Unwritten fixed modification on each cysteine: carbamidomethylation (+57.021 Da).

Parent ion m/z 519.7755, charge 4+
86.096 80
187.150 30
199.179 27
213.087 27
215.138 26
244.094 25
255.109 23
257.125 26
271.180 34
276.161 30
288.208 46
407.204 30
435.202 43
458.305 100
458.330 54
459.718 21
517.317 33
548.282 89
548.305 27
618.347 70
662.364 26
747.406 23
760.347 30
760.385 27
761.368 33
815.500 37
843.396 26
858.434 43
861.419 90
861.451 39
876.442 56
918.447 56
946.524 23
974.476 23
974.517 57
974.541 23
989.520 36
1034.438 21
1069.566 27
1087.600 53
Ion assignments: 86.096 -> Imm-L/I, 213.087 -> int(PD), 255.109 -> b2-NH3, 271.180 -> y2-NH3, 288.208 -> y2, 407.204 -> a3, 435.202 -> b3, 458.305 -> y4, 548.282 -> b4, 618.347 -> y5, 760.347 -> b6, 843.396 -> b7-H2O, 858.434 -> y7-H2O, 861.419 -> b7, 876.442 -> y7, 974.476 -> b8, 989.520 -> y8, 1069.566 -> b9-H2O, 1087.600 -> b9
Candidate peptides: {"DRYLPDTLLLEECGLLR": "99%"}
Modifications: only the fixed ones
Molecular formula: C91H150N24O29S
Calculated mass: 2075.0721 Da
Bonds covered: 10 of 16
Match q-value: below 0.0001
Taxon: Homo sapiens
Neutral mass: 2075.073 Da

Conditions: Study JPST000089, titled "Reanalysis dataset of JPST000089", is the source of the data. Sampled organism(s): Homo sapiens. Sample conditions: strain: TIG-120; material: dermal fibroblast cells. Proteins were cut into peptides with trypsin. The mass spectrometer used for acquisition was TripleTOF 5600.